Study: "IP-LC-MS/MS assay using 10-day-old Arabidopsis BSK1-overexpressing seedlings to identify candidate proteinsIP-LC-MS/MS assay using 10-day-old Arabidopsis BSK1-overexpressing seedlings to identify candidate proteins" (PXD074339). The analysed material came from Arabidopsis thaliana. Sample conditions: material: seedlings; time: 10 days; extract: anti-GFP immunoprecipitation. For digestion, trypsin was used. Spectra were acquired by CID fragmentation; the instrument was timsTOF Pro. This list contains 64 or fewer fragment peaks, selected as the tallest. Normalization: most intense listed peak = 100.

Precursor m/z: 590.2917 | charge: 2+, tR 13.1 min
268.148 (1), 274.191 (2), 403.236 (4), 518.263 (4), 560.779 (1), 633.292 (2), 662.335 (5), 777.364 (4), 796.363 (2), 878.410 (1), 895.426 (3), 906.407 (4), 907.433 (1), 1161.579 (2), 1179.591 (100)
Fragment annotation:
1179.591 prec+
662.335 b5+
906.407 b7+
777.364 b6+
403.236 y3+
518.263 y4+
895.426 y7+
796.363 y6+
274.191 y2+
633.292 y5+
878.410 a7+
First choice: (cam)-ARVYDDEVR
Probability: 70%
Other contenders: nothing close